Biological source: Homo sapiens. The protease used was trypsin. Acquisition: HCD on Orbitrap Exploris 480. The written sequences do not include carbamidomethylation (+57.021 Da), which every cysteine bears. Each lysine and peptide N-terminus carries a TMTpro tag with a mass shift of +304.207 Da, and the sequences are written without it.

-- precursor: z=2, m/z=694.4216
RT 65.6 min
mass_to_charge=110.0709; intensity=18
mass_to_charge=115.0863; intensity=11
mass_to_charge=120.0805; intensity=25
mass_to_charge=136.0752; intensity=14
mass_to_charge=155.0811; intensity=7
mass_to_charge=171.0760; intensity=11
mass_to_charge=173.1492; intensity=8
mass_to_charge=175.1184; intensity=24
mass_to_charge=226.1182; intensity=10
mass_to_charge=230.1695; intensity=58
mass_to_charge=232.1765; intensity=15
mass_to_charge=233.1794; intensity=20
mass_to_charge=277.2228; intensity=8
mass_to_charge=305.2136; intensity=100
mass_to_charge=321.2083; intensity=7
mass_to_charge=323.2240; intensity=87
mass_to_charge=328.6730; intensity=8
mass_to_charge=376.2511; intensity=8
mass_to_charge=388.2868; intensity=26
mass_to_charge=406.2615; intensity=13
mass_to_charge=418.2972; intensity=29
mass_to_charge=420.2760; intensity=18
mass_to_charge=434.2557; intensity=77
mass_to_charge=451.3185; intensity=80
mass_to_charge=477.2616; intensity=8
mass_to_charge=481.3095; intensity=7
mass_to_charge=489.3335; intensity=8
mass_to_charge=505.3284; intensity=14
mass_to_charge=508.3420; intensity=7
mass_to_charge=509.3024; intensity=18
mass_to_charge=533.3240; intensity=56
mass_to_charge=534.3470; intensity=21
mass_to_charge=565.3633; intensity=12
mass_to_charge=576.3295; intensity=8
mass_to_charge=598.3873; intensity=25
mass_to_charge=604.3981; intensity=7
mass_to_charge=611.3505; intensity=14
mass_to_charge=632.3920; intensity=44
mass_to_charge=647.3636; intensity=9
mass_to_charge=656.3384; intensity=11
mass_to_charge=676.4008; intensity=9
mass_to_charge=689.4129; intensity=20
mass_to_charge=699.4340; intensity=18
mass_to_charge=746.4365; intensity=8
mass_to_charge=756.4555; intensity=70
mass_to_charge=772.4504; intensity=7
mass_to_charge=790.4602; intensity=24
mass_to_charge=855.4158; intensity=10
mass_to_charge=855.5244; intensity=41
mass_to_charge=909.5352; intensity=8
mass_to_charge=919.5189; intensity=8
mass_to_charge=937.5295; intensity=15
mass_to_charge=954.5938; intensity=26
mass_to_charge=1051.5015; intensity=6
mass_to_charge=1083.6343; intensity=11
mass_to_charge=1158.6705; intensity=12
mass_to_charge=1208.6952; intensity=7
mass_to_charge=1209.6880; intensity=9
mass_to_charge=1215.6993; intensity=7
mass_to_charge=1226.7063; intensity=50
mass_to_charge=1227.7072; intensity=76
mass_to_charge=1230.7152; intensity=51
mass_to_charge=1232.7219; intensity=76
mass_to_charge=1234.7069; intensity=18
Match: EVVGTFK
Certainty: 99%
Formula: C52[13C]14H108N10[15N]4O17 | Theoretical neutral mass: 1386.8368 Da | Error: -5.9 ppm | Explained intensity: 44% | Backbone bonds with an ion: 6 of 6 | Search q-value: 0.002 | Order taken from the database: none
Ions assigned:
mass_to_charge=110.0709; intensity=18; ion=?
mass_to_charge=115.0863; intensity=11; ion=?
mass_to_charge=120.0805; intensity=25; ion=imm. F
mass_to_charge=136.0752; intensity=14; ion=?
mass_to_charge=155.0811; intensity=7; ion=?
mass_to_charge=171.0760; intensity=11; ion=?
mass_to_charge=173.1492; intensity=8; ion=?
mass_to_charge=175.1184; intensity=24; ion=?
mass_to_charge=226.1182; intensity=10; ion=?
mass_to_charge=230.1695; intensity=58; ion=?
mass_to_charge=232.1765; intensity=15; ion=?
mass_to_charge=233.1794; intensity=20; ion=?
mass_to_charge=277.2228; intensity=8; ion=?
mass_to_charge=305.2136; intensity=100; ion=tag ion
mass_to_charge=321.2083; intensity=7; ion=?
mass_to_charge=323.2240; intensity=87; ion=?
mass_to_charge=328.6730; intensity=8; ion=?
mass_to_charge=376.2511; intensity=8; ion=?
mass_to_charge=388.2868; intensity=26; ion=?
mass_to_charge=406.2615; intensity=13; ion=a1
mass_to_charge=418.2972; intensity=29; ion=?
mass_to_charge=420.2760; intensity=18; ion=?
mass_to_charge=434.2557; intensity=77; ion=b1
mass_to_charge=451.3185; intensity=80; ion=y1
mass_to_charge=477.2616; intensity=8; ion=?
mass_to_charge=481.3095; intensity=7; ion=?
mass_to_charge=489.3335; intensity=8; ion=?
mass_to_charge=505.3284; intensity=14; ion=a2
mass_to_charge=508.3420; intensity=7; ion=?
mass_to_charge=509.3024; intensity=18; ion=?
mass_to_charge=533.3240; intensity=56; ion=b2
mass_to_charge=534.3470; intensity=21; ion=?
mass_to_charge=565.3633; intensity=12; ion=?
mass_to_charge=576.3295; intensity=8; ion=?
mass_to_charge=598.3873; intensity=25; ion=y2
mass_to_charge=604.3981; intensity=7; ion=a3
mass_to_charge=611.3505; intensity=14; ion=?
mass_to_charge=632.3920; intensity=44; ion=b3
mass_to_charge=647.3636; intensity=9; ion=?
mass_to_charge=656.3384; intensity=11; ion=?
mass_to_charge=676.4008; intensity=9; ion=?
mass_to_charge=689.4129; intensity=20; ion=b4
mass_to_charge=699.4340; intensity=18; ion=y3
mass_to_charge=746.4365; intensity=8; ion=?
mass_to_charge=756.4555; intensity=70; ion=y4
mass_to_charge=772.4504; intensity=7; ion=b5-H2O
mass_to_charge=790.4602; intensity=24; ion=b5
mass_to_charge=855.4158; intensity=10; ion=?
mass_to_charge=855.5244; intensity=41; ion=y5
mass_to_charge=909.5352; intensity=8; ion=a6
mass_to_charge=919.5189; intensity=8; ion=b6-H2O
mass_to_charge=937.5295; intensity=15; ion=b6
mass_to_charge=954.5938; intensity=26; ion=y6
mass_to_charge=1051.5015; intensity=6; ion=?
mass_to_charge=1083.6343; intensity=11; ion=?
mass_to_charge=1158.6705; intensity=12; ion=?
mass_to_charge=1208.6952; intensity=7; ion=?
mass_to_charge=1209.6880; intensity=9; ion=?
mass_to_charge=1215.6993; intensity=7; ion=?
mass_to_charge=1226.7063; intensity=50; ion=?
mass_to_charge=1227.7072; intensity=76; ion=?
mass_to_charge=1230.7152; intensity=51; ion=?
mass_to_charge=1232.7219; intensity=76; ion=?
mass_to_charge=1234.7069; intensity=18; ion=?